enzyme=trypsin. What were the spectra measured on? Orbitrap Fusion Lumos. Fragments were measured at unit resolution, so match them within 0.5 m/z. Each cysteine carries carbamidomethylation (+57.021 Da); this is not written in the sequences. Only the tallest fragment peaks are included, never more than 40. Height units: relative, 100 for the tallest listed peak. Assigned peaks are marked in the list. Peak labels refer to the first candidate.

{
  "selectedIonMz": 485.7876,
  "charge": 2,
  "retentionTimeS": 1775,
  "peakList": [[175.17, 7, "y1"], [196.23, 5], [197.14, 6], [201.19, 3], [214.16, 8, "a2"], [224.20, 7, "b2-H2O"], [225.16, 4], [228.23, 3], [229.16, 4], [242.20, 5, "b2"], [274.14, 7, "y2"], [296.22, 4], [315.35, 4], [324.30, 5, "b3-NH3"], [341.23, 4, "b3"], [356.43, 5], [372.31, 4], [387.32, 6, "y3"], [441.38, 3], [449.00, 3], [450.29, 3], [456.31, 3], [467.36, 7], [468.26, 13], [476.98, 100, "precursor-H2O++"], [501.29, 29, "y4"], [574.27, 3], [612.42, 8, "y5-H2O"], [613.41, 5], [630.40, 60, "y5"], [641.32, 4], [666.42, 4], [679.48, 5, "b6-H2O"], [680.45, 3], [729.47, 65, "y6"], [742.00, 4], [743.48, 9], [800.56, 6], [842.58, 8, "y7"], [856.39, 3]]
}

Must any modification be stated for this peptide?
The answer is no.

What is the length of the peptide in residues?
8 residues.

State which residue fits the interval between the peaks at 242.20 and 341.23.
The gap is 99.03, which matches valine (V), residue mass 99.07.

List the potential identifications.
- QLVENLVR (confidence 0.99)

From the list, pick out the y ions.
y1, y2, y3, y4, y5, y6 and y7.

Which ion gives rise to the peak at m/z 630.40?
Identity of m/z 630.40: y5 - the last 5 residues (ENLVR), charge 1+.

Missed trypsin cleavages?
Missed cleavages: none.